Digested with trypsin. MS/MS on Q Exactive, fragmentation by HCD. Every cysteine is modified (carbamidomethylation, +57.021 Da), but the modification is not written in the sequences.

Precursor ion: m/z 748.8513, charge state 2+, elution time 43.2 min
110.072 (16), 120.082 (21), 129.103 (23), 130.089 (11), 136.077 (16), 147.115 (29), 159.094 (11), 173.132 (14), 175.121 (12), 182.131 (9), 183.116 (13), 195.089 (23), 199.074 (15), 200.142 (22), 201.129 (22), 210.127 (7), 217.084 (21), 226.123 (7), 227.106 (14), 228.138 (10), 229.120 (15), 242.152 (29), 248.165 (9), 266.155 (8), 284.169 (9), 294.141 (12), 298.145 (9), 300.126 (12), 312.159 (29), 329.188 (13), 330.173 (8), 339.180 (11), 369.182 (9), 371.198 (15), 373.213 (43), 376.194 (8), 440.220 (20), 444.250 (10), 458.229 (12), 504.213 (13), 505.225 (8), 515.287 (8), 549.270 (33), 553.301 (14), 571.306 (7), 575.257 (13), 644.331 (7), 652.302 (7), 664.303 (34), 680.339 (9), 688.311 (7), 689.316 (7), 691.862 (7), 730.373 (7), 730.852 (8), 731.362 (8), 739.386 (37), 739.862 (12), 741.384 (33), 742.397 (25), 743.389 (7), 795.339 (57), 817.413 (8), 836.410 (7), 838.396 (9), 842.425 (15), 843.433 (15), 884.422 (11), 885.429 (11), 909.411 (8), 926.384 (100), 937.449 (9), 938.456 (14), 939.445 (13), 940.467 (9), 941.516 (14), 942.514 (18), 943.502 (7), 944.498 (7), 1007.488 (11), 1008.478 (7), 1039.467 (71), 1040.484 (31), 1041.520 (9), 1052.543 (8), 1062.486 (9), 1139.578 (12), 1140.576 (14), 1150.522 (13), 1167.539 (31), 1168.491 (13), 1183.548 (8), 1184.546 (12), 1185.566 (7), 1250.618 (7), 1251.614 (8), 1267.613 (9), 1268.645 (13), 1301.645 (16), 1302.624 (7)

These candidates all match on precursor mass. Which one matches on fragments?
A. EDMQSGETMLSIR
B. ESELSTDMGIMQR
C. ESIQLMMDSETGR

C. The counts of b and y ions that match are 1 for A, 2 for B and 9 for C.

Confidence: almost certain
Fragment annotation:
y1: 175.121
y5: 549.270
y6: 664.303
y7: 795.339
y8: 926.384
y9: 1039.467
y10: 1167.539
b2: 217.084
b3: 330.173
b4: 458.229
y10-H2O++: 575.257
b2-H2O: 199.074
b3-H2O: 312.159
b4-H2O: 440.220
b5-H2O: 553.301
int(SIQ): 329.188